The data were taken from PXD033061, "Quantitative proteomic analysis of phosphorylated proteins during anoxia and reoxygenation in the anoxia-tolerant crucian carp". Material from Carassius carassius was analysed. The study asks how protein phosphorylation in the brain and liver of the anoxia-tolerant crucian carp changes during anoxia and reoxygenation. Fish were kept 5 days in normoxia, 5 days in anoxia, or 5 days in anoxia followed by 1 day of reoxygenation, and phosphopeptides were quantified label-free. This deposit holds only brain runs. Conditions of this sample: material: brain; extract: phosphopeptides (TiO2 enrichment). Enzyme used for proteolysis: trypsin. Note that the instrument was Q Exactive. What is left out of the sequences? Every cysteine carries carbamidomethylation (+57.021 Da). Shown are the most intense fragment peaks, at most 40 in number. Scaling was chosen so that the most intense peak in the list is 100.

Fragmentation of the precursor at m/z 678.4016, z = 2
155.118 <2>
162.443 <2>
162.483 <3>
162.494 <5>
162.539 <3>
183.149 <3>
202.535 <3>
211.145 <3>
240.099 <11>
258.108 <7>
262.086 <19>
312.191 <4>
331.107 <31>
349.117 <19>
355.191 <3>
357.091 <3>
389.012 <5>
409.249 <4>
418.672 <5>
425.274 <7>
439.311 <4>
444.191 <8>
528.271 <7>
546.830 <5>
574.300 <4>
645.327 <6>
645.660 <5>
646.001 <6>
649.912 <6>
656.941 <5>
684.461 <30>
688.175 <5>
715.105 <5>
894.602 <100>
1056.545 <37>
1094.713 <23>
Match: TCSIPIPTIIIK
Probability correct: 90%
Runners-up: none
Formula: C62H110N14O17S | Mass error: -0.6 ppm | Matched intensity: 62% | Backbone bonds with an ion: 4 of 11 | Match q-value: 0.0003 | Observed mass: 1354.789 Da | Order taken from the database: T1-C2, P5-I6, P7-K12
Annotation:
ion	m/z
y6	684.461
y8	894.602
y10	1094.713
b2	262.086
b3	349.117
b3-H2O	331.107
b4-H2O	444.191
internal-IP-CO	183.149
internal-IP	211.145
internal-IPT	312.191
internal-IPTI	425.274